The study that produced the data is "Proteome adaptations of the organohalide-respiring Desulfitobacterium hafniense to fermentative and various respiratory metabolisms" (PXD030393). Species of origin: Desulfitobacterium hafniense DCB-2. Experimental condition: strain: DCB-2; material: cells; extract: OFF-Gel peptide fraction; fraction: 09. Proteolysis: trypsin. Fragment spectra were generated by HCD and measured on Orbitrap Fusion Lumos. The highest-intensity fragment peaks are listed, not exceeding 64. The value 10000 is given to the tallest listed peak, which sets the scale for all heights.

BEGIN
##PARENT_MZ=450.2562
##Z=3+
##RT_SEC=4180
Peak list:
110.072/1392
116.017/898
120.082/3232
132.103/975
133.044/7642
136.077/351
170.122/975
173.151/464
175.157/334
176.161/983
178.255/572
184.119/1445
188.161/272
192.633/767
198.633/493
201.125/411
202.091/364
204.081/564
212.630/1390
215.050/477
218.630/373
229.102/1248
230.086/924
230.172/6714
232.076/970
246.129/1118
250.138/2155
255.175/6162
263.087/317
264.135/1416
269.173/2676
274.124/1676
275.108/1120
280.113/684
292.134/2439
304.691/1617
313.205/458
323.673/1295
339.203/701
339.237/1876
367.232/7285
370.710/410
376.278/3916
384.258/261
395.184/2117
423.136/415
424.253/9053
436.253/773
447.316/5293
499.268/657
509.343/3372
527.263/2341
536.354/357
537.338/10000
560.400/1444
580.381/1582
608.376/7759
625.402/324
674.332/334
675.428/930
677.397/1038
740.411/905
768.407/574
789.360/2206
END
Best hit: (tmt)-HC(cam)FDLAK(tmt) (0.99)
PTMs: a TMT 6/10/11-plex tag on the N-terminus, carbamidomethylation on C2 and a TMT 6/10/11-plex tag on K7
Calculated mass: 1347.7375 Da
Precursor error: +6.9 ppm
Bonds covered: 6 of 6
Protein: 23S rRNA (guanine(745)-N(1))-methyltransferase N-terminal domain-containing protein (Dhaf_0279, B8G0S8)
Protein positions: 42-48
Residues whose order the peaks leave open: none
Marked peaks:
| m/z | ion |
|---|---|
| 110.07 | imm(H) |
| 120.08 | imm(F) |
| 133.04 | imm(C(cam)) |
| 184.12 | b_1++ |
| 230.17 | tag ion |
| 264.14 | b_2++ |
| 339.24 | a_1 |
| 367.23 | b_1 |
| 376.28 | y_1 |
| 395.18 | b_4++ |
| 423.14 | int(C(cam)FD) |
| 447.32 | y_2 |
| 499.27 | a_2 |
| 527.26 | b_2 |
| 560.40 | y_3 |
| 674.33 | b_3 |
| 675.43 | y_4 |
| 789.36 | b_4 |